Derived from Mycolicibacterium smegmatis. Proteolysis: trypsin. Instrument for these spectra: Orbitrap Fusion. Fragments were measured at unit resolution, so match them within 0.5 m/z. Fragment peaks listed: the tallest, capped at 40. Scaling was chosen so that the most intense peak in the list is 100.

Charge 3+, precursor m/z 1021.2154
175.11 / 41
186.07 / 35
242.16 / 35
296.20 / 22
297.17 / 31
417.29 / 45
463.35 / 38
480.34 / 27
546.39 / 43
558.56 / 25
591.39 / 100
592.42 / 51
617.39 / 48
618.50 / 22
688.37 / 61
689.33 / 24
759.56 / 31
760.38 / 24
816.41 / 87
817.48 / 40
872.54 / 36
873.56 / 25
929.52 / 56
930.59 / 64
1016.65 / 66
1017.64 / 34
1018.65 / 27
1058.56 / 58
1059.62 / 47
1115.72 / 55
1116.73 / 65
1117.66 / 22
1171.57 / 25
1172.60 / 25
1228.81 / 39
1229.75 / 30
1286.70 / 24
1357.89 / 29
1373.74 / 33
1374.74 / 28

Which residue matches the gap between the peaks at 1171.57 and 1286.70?
Taking the difference yields 115.13, in agreement with aspartate (D), residue mass 115.03.

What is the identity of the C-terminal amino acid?
Arginine [R].

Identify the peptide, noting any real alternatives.
VLIHQPALSGVIQGQFSDLEIQAAEIER
P(correct): 99%
Other contenders: nothing close

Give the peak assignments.
175.11 is y1+ | 296.20 is b5++ | 417.29 is y3+ | 463.35 is b4+ | 480.34 is b9++ | 546.39 is y4+ | 558.56 is b11++ | 591.39 is b5+ | 592.42 is b5+ isotope | 617.39 is y5+ | 618.50 is y5+ isotope | 688.37 is y6+ | 689.33 is y6+ isotope | 759.56 is b7+ | 816.41 is y7+ | 817.48 is y7+ isotope | 872.54 is b8+ | 873.56 is b8+ isotope | 929.52 is y8+ | 1016.65 is b10+ | 1017.64 is b10+ isotope | 1058.56 is y9+ | 1059.62 is y9+ isotope | 1115.72 is b11+ | 1171.57 is y10+ | 1228.81 is b12+ | 1229.75 is b12+ isotope | 1286.70 is y11+ | 1373.74 is y12+ | 1374.74 is y12+ isotope

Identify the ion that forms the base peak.
At m/z 591.39: b5+, corresponding to the first 5 residues (VLIHQ), charge 1+.

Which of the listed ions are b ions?
b4, b5, b7, b8, b9, b10, b11 and b12.

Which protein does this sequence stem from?
ATP-dependent Clp protease proteolytic subunit (clpP, I7GDX1), residues 136 to 163.